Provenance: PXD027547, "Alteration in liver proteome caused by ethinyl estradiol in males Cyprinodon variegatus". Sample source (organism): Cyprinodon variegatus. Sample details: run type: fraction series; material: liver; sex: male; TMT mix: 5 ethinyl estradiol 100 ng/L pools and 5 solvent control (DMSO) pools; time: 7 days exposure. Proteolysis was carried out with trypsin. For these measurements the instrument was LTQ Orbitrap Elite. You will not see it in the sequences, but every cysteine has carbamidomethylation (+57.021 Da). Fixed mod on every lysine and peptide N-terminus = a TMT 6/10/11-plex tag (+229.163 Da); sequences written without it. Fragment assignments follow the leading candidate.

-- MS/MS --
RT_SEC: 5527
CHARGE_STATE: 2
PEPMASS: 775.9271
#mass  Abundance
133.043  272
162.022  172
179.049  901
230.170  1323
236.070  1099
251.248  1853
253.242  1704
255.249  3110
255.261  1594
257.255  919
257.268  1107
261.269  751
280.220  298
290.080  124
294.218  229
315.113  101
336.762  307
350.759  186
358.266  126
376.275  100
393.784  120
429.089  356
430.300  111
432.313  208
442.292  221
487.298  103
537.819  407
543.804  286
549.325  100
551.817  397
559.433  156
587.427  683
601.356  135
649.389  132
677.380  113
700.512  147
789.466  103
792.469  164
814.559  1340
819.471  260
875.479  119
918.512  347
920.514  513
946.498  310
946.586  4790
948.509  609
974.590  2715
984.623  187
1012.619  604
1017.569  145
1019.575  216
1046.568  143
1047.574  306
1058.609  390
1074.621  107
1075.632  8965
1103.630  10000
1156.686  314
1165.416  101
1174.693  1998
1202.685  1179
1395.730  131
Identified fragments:
179.049 → y1+
236.070 → y2+
587.427 → b1+
700.512 → b2+
814.559 → b3+
974.590 → b4+
1103.630 → b5+
543.804 → b5-NH3++
649.389 → b7-H2O++
559.433 → a1+
946.586 → a4+
1075.632 → a5+
133.043 → imm. C(cam)
230.170 → intact tag
Ranking:
* KINCEVIGC	99%
Mods: only the fixed ones
Chemical formula: C60[13C]8H117N15[15N]2O19S2
Calculated monoisotopic mass: 1549.8362 Da
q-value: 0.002
Protein match: Peroxiredoxin-1 (A0A3Q2E1H5)
Position in protein: 67-75
Taxon: Cyprinodon variegatus
Observed mass: 1549.840 Da
Peptide ends: one end was not made by the enzyme
Residues whose order the peaks leave open: V6-I7